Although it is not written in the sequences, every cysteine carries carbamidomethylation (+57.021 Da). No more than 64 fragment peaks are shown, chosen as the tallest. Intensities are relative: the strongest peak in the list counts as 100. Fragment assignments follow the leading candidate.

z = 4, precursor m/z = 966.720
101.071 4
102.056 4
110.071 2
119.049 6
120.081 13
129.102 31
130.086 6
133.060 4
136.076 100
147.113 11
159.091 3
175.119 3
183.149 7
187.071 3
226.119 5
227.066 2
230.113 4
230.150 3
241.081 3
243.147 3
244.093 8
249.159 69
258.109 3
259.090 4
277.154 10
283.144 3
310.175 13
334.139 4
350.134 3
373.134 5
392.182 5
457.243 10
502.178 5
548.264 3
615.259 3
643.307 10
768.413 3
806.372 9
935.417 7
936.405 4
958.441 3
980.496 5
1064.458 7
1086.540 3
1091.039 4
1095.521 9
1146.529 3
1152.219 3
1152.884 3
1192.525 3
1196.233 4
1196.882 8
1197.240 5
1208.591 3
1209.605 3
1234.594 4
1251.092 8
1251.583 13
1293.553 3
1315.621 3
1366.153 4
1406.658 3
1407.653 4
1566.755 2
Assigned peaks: 147.11: y(1) +K; 310.18: y(2) +Y; 457.24: y(3) +F; 643.31: y(5) +GE; 806.37: y(6) +Y; 935.42: y(7) +E; 1064.46: y(8) +E; 1192.53: y(9) +Q; 1293.55: y(10) +T; 1406.66: y(11) +I; 1146.53: y(18)^2+; 1251.58: y(20)^2+ +PI; 1315.62: y(21)^2+ +K; 1366.15: y(22)^2+ +T; 277.15: b(2) +YI; 392.18: b(3) +D; 1234.59: b(10); 129.10: y(1)-H2O; 130.09: y(1)-NH3; 249.16: a(2); 187.07: int. GE; 230.11: int. TQ; 230.15: int. KT; 243.15: int. NK; 244.09: int. DQ; 258.11: int. QE; 334.14: int. GEF; 350.13: int. EYG; 373.13: int. DQE; 502.18: int. DQEE; 101.07: immonium Q; 102.06: immonium E; 120.08: immonium F; 136.08: immonium Y; 159.09: immonium W; 1407.65: y(11) isotope
Top candidate: YIDQEELNKTKPIWTRN[Deamidated]PDDITQEEYGEFYK
Estimated confidence: 60%
Alternative assignments: YIDQEELNKTKPIWTRNPDDITQEEYGEFYK selected as M+1 - 30%
From protein: Heat shock protein HSP 90-beta (HSP90AB1, P08238)
Residues: 276-306
Measured neutral mass: 3862.851 Da

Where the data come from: Organism of origin: Homo sapiens. Digestion: trypsin. Precursor fragmentation: HCD.